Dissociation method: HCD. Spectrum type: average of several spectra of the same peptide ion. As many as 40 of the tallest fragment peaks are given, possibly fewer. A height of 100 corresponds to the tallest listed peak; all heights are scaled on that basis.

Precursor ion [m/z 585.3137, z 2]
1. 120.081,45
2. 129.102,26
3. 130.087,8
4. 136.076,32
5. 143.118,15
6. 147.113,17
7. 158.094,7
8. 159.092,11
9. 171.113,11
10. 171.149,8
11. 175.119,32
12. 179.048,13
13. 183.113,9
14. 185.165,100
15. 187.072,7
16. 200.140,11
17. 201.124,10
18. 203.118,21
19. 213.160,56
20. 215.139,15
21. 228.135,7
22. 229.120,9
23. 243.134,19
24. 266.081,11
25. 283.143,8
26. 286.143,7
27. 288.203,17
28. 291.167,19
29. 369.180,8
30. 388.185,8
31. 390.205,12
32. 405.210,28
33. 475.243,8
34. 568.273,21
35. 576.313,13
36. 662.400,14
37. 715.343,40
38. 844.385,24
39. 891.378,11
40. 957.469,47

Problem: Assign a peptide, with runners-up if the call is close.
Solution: IVLEFYNSGK
Match confidence: 0.99
Alternatives: none in contention

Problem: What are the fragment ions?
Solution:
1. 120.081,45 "immonium F"
2. 129.102,26 "y1-H2O"
3. 130.087,8 "y1-NH3"
4. 136.076,32 "immonium Y"
5. 143.118,15 "?"
6. 147.113,17 "y1"
7. 158.094,7 "?"
8. 159.092,11 "?"
9. 171.113,11 "?"
10. 171.149,8 "?"
11. 175.119,32 "?"
12. 179.048,13 "?"
13. 183.113,9 "?"
14. 185.165,100 "a2"
15. 187.072,7 "?"
16. 200.140,11 "?"
17. 201.124,10 "?"
18. 203.118,21 "?"
19. 213.160,56 "b2"
20. 215.139,15 "int(LE-CO)"
21. 228.135,7 "?"
22. 229.120,9 "?"
23. 243.134,19 "int(LE)"
24. 266.081,11 "?"
25. 283.143,8 "?"
26. 286.143,7 "?"
27. 288.203,17 "?"
28. 291.167,19 "y3"
29. 369.180,8 "?"
30. 388.185,8 "y4-NH3"
31. 390.205,12 "int(LEF)"
32. 405.210,28 "y4"
33. 475.243,8 "?"
34. 568.273,21 "y5"
35. 576.313,13 "parent-H2O 2+"
36. 662.400,14 "?"
37. 715.343,40 "y6"
38. 844.385,24 "y7"
39. 891.378,11 "?"
40. 957.469,47 "y8"

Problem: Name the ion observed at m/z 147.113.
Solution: Peak at m/z 147.113, assigned y1: the last residue (K), charge 1+.

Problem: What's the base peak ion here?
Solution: m/z 185.165 is identified as a2, representing the first 2 residues (IV), charge 1+, minus CO.

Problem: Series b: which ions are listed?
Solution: b2.